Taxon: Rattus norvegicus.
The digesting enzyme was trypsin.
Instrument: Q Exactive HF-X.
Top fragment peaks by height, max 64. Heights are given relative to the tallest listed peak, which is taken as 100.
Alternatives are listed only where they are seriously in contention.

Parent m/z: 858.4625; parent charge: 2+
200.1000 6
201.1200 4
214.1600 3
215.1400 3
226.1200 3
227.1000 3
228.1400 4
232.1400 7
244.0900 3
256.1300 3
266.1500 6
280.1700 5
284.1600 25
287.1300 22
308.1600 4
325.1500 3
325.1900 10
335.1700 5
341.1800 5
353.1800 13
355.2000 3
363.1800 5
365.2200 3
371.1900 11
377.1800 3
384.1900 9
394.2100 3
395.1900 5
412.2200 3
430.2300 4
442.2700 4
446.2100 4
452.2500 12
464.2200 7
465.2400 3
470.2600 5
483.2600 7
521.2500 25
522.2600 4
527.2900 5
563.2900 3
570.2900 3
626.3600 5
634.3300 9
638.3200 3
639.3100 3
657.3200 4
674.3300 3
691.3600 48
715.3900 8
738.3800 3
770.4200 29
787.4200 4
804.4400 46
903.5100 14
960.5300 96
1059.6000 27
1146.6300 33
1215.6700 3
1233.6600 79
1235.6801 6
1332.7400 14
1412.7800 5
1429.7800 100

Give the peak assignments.
- 232.14: y2 +GR
- 363.18: y3 +M
- 521.25: y5 +GT
- 634.33: y6 +L
- 691.36: y7 +G
- 804.44: y8 +L
- 903.51: y9 +V
- 452.25: y9^2+
- 960.53: y10 +G
- 1059.60: y11 +V
- 1146.63: y12 +S
- 1233.66: y13 +S
- 1332.74: y14 +V
- 1429.78: y15 +P
- 715.39: y15^2+
- 287.13: b3 +SAQ
- 384.19: b4 +P
- 483.26: b5 +V
- 570.29: b6 +S
- 657.32: b7 +S
- 674.33: y7-NH3
- 787.42: y8-NH3
- 1215.67: y13-H2O
- 770.42: y16-H2O^2+
- 465.24: b5-H2O
- 639.31: b7-H2O
- 738.38: b8-H2O
- 1235.68: b14-NH3
- 226.12: QP internal
- 266.15: PVS-H2O internal
- 284.16: PVS internal
- 371.19: PVSS internal
- 412.22: QPVS internal
- 470.26: PVSSV internal

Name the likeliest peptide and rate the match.
SAQPVSSVGVLGLGTMGR (prob. 0.99)

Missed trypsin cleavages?
Missed cleavages: none.